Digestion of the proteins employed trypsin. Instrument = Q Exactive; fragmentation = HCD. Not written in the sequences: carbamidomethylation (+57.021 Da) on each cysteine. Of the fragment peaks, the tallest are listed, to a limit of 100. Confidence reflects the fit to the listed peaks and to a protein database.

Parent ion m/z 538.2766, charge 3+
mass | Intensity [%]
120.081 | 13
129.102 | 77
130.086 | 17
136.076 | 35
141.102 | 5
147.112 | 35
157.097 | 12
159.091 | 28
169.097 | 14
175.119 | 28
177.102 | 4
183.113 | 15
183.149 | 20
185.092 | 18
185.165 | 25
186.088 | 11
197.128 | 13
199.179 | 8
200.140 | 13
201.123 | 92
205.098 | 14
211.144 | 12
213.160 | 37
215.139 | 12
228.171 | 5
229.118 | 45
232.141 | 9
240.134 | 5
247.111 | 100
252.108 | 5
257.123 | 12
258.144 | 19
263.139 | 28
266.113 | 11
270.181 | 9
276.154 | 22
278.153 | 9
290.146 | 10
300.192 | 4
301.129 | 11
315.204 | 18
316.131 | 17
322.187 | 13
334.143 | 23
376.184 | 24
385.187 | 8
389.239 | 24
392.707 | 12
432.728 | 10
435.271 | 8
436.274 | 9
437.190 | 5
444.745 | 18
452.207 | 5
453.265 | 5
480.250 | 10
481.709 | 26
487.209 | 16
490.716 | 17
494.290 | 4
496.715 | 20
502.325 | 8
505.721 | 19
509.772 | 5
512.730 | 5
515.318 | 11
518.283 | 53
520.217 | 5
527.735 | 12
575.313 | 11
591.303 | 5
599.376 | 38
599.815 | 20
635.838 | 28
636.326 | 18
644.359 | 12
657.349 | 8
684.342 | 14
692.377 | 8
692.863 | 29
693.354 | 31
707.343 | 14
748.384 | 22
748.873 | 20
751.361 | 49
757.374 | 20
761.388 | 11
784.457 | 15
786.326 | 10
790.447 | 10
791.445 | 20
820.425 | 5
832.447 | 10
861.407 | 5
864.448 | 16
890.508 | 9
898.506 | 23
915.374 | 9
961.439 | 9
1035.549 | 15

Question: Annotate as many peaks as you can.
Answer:
147.112	y1 +K
276.154	y2 +E
389.239	y3 +L
502.325	y4 +I
599.376	y5 +P
300.192	y5++
784.457	y7 +GQ
898.506	y8 +N
1035.549	y9 +H
518.283	y9++
599.815	y10++ +Y
692.863	y11++ +W
757.374	y12++ +E
229.118	b2 +VE
129.102	y1-H2O
130.086	y1-NH3
258.144	y2-H2O
509.772	y9-NH3++
591.303	y10-NH3++
684.342	y11-NH3++
748.873	y12-NH3++
201.123	a2
437.190	int. HNGQ
487.209	int. WYH
136.076	Y immonium
159.091	W immonium

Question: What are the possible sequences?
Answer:
1. VEWYHNGQPILEK, probability 0.99

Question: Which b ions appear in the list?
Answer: b2.

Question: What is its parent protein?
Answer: Titin (PSYICH_LOCUS13344, A0A9P0D1M7), residues 3145 to 3157.

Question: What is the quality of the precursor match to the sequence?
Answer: Calc. m/z 538.2755, error +2.1 ppm.

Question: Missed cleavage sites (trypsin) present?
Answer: No site was missed.